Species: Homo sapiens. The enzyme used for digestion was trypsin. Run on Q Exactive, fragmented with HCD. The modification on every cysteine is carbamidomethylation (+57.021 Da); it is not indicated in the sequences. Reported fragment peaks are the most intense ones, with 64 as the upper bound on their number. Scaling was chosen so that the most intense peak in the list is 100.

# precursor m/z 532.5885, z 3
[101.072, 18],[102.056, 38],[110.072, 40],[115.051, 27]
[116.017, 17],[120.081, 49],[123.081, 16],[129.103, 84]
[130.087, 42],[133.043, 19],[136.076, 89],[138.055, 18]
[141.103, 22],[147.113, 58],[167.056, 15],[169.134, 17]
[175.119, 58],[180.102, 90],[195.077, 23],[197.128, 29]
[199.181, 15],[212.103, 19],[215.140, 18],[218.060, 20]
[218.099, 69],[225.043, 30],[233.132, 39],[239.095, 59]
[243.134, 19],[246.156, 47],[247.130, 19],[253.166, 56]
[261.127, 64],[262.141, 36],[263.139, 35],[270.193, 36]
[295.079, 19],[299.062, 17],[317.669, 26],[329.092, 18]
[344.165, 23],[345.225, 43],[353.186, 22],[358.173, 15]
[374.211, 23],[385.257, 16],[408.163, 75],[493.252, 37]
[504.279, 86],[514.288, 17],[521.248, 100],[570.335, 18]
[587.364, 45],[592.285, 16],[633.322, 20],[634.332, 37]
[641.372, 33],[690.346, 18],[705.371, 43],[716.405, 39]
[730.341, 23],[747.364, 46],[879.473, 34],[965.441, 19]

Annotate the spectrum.
136.08 -> imm Y, 175.12 -> y1, 246.16 -> y2, 587.36 -> y4, 345.23 -> y3, 716.41 -> y5, 102.06 -> imm E, 879.47 -> y6, 353.19 -> b3-H2O, 133.04 -> imm C(cam), 570.34 -> y4-NH3, 101.07 -> a1

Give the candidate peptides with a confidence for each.
QELEGCYEK[+114.0429]VAR
Probability: 0.99

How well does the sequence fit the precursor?
+1.7 ppm, based on a calculated m/z of 532.5876.